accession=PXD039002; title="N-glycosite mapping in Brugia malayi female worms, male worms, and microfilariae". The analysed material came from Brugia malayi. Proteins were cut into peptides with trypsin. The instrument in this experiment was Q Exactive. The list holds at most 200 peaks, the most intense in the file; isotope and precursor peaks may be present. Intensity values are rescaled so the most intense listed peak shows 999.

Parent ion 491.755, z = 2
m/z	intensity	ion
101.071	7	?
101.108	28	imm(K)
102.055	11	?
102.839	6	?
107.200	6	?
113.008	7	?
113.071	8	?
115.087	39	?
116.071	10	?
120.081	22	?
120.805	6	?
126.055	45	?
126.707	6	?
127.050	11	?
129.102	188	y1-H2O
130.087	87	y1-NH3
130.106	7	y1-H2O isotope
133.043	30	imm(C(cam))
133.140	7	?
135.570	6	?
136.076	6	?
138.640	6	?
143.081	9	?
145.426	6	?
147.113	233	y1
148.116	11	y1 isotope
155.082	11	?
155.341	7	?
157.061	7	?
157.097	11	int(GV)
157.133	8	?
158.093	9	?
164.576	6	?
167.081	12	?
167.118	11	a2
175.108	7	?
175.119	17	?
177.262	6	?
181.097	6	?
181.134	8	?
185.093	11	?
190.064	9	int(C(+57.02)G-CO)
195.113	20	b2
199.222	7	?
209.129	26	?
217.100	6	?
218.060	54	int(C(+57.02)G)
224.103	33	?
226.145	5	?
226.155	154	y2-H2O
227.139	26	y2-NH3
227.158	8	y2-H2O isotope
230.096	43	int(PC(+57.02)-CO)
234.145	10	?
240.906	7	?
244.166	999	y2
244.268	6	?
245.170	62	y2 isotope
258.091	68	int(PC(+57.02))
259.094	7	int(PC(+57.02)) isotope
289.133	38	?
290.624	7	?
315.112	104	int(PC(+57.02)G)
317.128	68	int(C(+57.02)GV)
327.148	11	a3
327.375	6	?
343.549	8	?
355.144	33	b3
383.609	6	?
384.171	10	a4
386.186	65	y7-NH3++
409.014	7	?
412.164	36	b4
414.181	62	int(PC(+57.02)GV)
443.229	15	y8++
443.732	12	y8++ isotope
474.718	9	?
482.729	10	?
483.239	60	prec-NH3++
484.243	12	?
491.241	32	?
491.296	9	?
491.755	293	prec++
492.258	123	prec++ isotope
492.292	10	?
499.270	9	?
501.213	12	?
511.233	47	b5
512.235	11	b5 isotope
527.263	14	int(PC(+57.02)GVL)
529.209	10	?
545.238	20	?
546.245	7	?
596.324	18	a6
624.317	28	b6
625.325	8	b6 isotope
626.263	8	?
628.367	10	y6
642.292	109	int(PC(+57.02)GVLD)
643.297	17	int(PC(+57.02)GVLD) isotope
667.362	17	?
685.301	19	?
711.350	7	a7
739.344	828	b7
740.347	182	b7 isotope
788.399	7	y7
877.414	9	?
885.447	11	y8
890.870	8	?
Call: PPC(+57.02)GVLDPK, secure
PTMs: carbamidomethylation on C3; Molecular formula: C43H71N11O13S; Calculated mass: 981.4954 Da; Bond coverage: 8 of 8; Specificity: one end was not made by the enzyme